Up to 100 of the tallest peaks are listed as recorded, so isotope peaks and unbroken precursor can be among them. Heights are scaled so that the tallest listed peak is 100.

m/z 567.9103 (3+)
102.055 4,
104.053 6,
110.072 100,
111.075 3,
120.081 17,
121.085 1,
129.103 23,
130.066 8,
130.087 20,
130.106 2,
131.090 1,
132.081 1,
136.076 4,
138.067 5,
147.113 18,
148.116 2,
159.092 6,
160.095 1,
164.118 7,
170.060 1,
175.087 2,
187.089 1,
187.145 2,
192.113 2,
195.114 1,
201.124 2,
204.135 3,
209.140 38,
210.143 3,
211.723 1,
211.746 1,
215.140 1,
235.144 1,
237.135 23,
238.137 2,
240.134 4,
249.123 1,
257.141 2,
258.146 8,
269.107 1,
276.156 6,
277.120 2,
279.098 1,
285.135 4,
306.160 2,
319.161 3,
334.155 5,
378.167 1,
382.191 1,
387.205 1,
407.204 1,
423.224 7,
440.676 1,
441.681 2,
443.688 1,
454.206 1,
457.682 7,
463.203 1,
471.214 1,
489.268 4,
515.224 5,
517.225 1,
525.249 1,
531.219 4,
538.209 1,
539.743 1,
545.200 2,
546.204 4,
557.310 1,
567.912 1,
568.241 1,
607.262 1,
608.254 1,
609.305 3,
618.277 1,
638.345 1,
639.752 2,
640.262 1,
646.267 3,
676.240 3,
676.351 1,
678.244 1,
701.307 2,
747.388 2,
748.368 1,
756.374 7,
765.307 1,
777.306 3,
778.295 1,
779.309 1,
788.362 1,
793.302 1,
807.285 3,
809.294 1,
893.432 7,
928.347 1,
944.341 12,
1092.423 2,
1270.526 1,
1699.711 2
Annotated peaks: 102.055 = immonium E, 104.053 = immonium M, 110.072 = immonium H, 111.075 = immonium H iso1, 120.081 = immonium F, 121.085 = immonium F iso1, 129.103 = y1-H2O, 130.087 = y1-NH3, 130.106 = y1-H2O iso1, 131.090 = y1-NH3 iso1, 136.076 = immonium Y, 147.113 = y1, 148.116 = y1 iso1, 159.092 = immonium W, 160.095 = immonium W iso1, 209.140 = a2, 210.143 = a2 iso1, 237.135 = b2, 238.137 = b2 iso1, 249.123 = internal FE-CO, 257.141 = internal HF-CO, 258.146 = y2-H2O, 276.156 = y2, 277.120 = internal FE, 279.098 = internal YD, 285.135 = internal HF, 306.160 = internal FW-CO, 334.155 = internal FW, 378.167 = internal VYD, 382.191 = b3-H2O, 423.224 = y3, 471.214 = internal HFW, 515.224 = b4, 538.209 = b8-H2O^2+, 567.912 = prec^3+, 568.241 = prec^3+ iso1, 609.305 = y4, 640.262 = b9^2+, 756.374 = y5, 809.294 = b6, 893.432 = y6, 928.347 = b7-H2O
Peptide call: HVYDM(ox)M(ox)HFWFEK (0.99)
PTMs: oxidation on M5 and oxidation on M6; Backbone bonds with an ion: 8 of 11; Protein match: Trehalose-6-phosphate hydrolase (treA, P39795); Position in protein: 184-195; Protein's organism: Bacillus subtilis; Order not fixed by the main ion series: H1-V2, Y3-D4

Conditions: In terms of species, the sample is from Bacillus subtilis subsp. subtilis str. 168. Recorded for this sample: strain: 168. The peptides come from proteins digested with trypsin. What were the spectra measured on? Q Exactive.